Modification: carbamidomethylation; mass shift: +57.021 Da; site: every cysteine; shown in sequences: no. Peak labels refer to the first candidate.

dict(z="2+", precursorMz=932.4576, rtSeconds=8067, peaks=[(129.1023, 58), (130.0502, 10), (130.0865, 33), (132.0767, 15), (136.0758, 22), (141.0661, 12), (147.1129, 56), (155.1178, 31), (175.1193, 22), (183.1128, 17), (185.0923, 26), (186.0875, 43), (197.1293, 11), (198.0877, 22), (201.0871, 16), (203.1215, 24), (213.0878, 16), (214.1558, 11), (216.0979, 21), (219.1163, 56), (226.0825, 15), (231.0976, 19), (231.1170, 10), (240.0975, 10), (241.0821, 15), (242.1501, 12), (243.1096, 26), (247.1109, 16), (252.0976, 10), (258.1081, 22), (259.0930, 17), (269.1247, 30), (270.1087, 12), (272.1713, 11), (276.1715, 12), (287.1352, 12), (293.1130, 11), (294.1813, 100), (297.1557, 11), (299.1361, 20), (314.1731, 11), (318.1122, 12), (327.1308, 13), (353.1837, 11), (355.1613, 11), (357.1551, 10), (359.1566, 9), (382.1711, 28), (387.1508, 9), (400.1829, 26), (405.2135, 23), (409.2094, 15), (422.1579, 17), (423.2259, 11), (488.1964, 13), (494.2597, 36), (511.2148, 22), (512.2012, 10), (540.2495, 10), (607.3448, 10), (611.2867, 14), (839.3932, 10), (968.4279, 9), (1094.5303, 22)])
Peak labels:
147.1129,y1
294.1813,y2
423.2259,y3
494.2597,y4
607.3448,y5
1094.5303,y9
185.0923,b2
299.1361,b3
400.1829,b4
129.1023,y1-H2O
130.0865,y1-NH3
276.1715,y2-H2O
405.2135,y3-H2O
382.1711,b4-H2O
511.2148,b5-H2O
512.2012,b5-NH3
269.1247,int ANT-H2O
287.1352,int ANT
314.1731,int IAE
359.1566,int TEQ
387.1508,int EEQ
488.1964,int TEEQ
Putative IDs:
- [Acetyl]-AANTEQLTEEQIAEFK (99%)
Modified residues: acetylation on the N-terminus
Molecular formula: C80H126N20O31
Calculated mass: 1862.8898 Da
Backbone bonds with an ion: 9 of 15
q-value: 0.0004
Protein's organism: Chlamydomonas reinhardtii
Measured neutral mass: 1862.901 Da
Order not shown by the fragments: A1-A2, E5-L7, T8-Q11
Probably co-isolated: M[Oxidation]VNQNMYEEVAMDFK (2+, m/z 932.90): b2 247.1109, y3 409.2094, y4 540.2495, y5 611.2867, y7 839.3932

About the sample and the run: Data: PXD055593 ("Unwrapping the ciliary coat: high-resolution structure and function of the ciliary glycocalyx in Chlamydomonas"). Organism(s): Chlamydomonas reinhardtii. Enzyme: trypsin. Instrument used: Q Exactive HF. Fragmentation used: HCD.